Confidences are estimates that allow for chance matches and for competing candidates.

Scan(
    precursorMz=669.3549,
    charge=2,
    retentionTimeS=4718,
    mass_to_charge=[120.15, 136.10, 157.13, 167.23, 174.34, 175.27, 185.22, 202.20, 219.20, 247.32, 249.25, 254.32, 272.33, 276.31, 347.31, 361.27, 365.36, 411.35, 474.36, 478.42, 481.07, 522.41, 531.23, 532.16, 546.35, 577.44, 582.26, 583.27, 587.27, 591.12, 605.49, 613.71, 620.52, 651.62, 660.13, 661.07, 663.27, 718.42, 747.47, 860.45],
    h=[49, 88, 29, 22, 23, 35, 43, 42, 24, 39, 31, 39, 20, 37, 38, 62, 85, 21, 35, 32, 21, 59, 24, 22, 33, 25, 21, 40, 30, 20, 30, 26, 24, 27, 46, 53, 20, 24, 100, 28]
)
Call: NSYLLC[Carbamidomethyl]LLWR, very high
Molecular formula: C62H96N16O15S
Mass error: -0.7 ppm
Cleavages seen: 8 of 9
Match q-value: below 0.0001
Source protein: Retinol dehydrogenase 12 (Rdh12, Q8BYK4)
Location: 240-249
Species: Mus musculus
Precursor neutral mass: 1336.695 Da
Order not fixed by the main ion series: N1-S2
Fragment annotation: 136.10 -> immonium Y, 157.13 -> y1-H2O, 174.34 -> a2, 175.27 -> y1, 185.22 -> b2-NH3, 202.20 -> b2, 361.27 -> y2, 365.36 -> b3, 474.36 -> y3, 478.42 -> b4, 587.27 -> y4, 660.13 -> prec-H2O(2+), 747.47 -> y5, 860.45 -> y6

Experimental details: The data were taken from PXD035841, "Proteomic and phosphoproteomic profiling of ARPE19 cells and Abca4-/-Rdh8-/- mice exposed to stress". Species in the dataset: Homo sapiens and Mus musculus. Experimental condition: genotype: Abca4-/-Rdh8-/- double knockout; material: retina. Cleaved with trypsin. Spectra were acquired by HCD fragmentation; the instrument was Orbitrap Fusion Lumos. Expect fragment mass errors of up to 0.5 m/z.